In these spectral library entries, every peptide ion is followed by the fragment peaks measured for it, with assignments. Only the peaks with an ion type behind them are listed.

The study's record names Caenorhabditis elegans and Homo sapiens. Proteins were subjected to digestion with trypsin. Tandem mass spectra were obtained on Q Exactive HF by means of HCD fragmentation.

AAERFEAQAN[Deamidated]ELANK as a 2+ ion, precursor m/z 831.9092
129.103 [100.00] [y1-H2O+]
130.087 [39.54] [y1-NH3+]
147.113 [76.81] [y1+]
244.129 [30.19] [a3+]
261.155 [76.42] [y2+]
332.193 [33.13] [y3+]
445.279 [16.59] [y4+]
574.326 [15.28] [y5+]
687.355 [15.99] [y12-H2O++]
704.341 [22.04] [b6+]
823.400 [15.37] [prec-NH3++]
903.433 [32.00] [b8+]
1089.492 [60.69] [b10+]
1218.533 [66.12] [b11+]
1402.653 [21.25] [b13+]
1516.694 [16.66] [b14+]
Assignment confidence: secure, 98%

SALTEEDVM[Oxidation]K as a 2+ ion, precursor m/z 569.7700
84.045 [4.64] [immonium E-H2O]
84.081 [14.89] [immonium K-NH3]
86.097 [100.00] [immonium L/I]
102.056 [6.14] [immonium E]
129.103 [24.50] [y1-H2O+]
130.087 [12.05] [y1-NH3+]
131.082 [47.39] [a2+]
147.113 [28.15] [y1+]
157.133 [6.34] [int(AL-CO)]
159.077 [46.07] [b2+]
185.127 [6.21] [int(AL)]
187.144 [11.71] [int(LT-CO)]
197.129 [6.77] [int(LT-H2O)]
203.102 [4.65] [int(TE-CO)]
215.139 [14.03] [int(LT)]
230.150 [6.50] [y2-CH4SO+]
231.097 [6.92] [int(TE)]
244.165 [3.95] [a3+]
254.150 [5.84] [b3-H2O+]
272.160 [12.05] [b3+]
294.147 [21.68] [y2+]
329.218 [3.45] [y3-CH4SO+]
355.197 [4.02] [b4-H2O+]
393.216 [9.21] [y3+]
444.246 [3.14] [y4-CH4SO+]
475.167 [6.78] [int(TEED)]
508.247 [6.57] [y4+]
637.290 [10.01] [y5+]
702.331 [11.26] [y6-CH4SO+]
748.318 [3.58] [y6-H2O+]
766.333 [14.05] [y6+]
803.378 [23.10] [y7-CH4SO+]
867.377 [22.95] [y7+]
916.463 [6.43] [y8-CH4SO+]
980.453 [4.50] [y8+]
Assignment confidence: secure, 99%

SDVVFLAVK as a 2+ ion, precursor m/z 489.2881
72.081 [75.44] [immonium V]
84.081 [12.25] [immonium K-NH3]
86.097 [100.00] [immonium L/I]
120.081 [35.79] [immonium F]
129.103 [25.15] [y1-H2O+]
130.087 [10.85] [y1-NH3+]
143.118 [7.48] [int(AV-CO)]
147.113 [30.83] [y1+]
157.134 [7.85] [int(LA-CO)]
171.113 [6.32] [int(AV)]
171.149 [9.50] [int(VV-CO)]
175.072 [21.40] [a2+]
185.129 [5.36] [int(LA)]
187.108 [7.95] [int(DV-CO)]
199.144 [6.25] [int(VV)]
203.066 [31.79] [b2+]
215.102 [4.22] [int(DV)]
219.150 [3.86] [int(VF-CO)]
233.165 [5.92] [int(FL-CO)]
246.182 [13.87] [y2+]
247.144 [10.56] [int(VF)]
261.159 [13.04] [int(FL)]
274.139 [3.75] [a3+]
302.135 [13.68] [b3+]
317.219 [18.68] [y3+]
332.198 [19.09] [int(FLA)]
346.213 [6.68] [int(VVF)]
360.230 [9.73] [int(VFL)]
430.300 [9.26] [y4+]
577.370 [23.54] [y5+]
676.442 [17.97] [y6+]
775.508 [7.48] [y7+]
Assignment confidence: secure, 99%

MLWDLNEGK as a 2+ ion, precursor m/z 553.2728
84.081 [3.74] [immonium K-NH3]
86.097 [17.24] [immonium L/I]
87.056 [2.15] [immonium N]
102.055 [2.29] [immonium E]
104.053 [31.20] [immonium M]
129.102 [8.29] [y1-H2O+]
130.087 [4.55] [y1-NH3+]
147.113 [7.45] [y1+]
159.092 [32.98] [immonium W]
186.125 [1.68] [y2-H2O+]
201.124 [1.49] [int(DL-CO)]
204.135 [14.27] [y2+]
217.137 [100.00] [a2+]
228.134 [2.56] [int(LN)]
229.119 [2.27] [int(DL)]
244.092 [5.80] [int(NE)]
245.133 [10.63] [b2+]
272.176 [1.88] [int(LW-CO)]
300.171 [1.71] [int(LW)]
301.114 [1.60] [int(NEG)]
302.114 [5.81] [int(WD)]
315.167 [7.01] [y3-H2O+]
333.177 [7.35] [y3+]
343.162 [1.63] [int(DLN)]
357.175 [3.05] [int(LNE)]
415.199 [5.08] [int(LWD)]
422.696 [6.50] [y7-NH3++]
430.195 [4.78] [y4-NH3+]
447.221 [13.55] [y4+]
472.203 [2.93] [int(DLNE)]
529.240 [2.77] [int(WDLN)]
560.304 [15.78] [y5+]
675.333 [20.17] [y6+]
844.382 [3.04] [y7-NH3+]
861.413 [23.49] [y7+]
Assignment confidence: secure, 99%